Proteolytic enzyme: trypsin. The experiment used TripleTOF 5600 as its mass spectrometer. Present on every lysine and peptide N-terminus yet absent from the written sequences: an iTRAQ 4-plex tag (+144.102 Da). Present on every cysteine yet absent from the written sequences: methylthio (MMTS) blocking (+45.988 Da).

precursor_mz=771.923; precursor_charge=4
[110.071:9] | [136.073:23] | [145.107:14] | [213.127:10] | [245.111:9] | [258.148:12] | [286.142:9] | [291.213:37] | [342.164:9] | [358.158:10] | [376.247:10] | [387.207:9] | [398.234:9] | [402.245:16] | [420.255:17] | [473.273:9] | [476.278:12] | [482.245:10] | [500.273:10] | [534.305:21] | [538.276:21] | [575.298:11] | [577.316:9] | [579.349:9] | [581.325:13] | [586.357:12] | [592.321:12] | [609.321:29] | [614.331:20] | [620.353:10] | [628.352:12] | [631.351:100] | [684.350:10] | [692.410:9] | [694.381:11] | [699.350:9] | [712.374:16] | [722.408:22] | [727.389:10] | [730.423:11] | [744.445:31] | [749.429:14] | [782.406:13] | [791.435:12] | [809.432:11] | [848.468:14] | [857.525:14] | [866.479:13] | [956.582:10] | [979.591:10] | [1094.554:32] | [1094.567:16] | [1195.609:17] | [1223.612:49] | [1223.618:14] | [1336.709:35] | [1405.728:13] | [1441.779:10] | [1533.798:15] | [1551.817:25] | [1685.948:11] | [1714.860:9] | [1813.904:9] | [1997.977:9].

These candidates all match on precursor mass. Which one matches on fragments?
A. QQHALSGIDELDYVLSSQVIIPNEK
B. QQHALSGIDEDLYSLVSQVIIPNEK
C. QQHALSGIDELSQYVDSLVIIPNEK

QQHALSGIDELSQYVDSLVIIPNEK, listed as C. Matched b and y ions by option: 14 for A, 14 for B and 18 for C.

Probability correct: 0.99
Identified fragments:
110.071: Imm-H
136.073: Imm-Y
286.142: int GID
291.213: y1
358.158: int IDE
402.245: y2-H2O
420.255: y2
534.305: y3
538.276: b3
581.325: a4
609.321: b4
614.331: y4-NH3
631.351: y4
712.374: b12(2+)
722.408: b5
744.445: y5
791.435: b6-H2O
809.432: b6
857.525: y6
866.479: y14-NH3(2+)
956.582: y7
1094.567: b9
1195.609: a10
1223.612: b10
1336.709: b11
1405.728: b12-H2O
1533.798: b13-H2O
1551.817: b13
1714.860: b14
1813.904: b15
1997.977: b17-H2O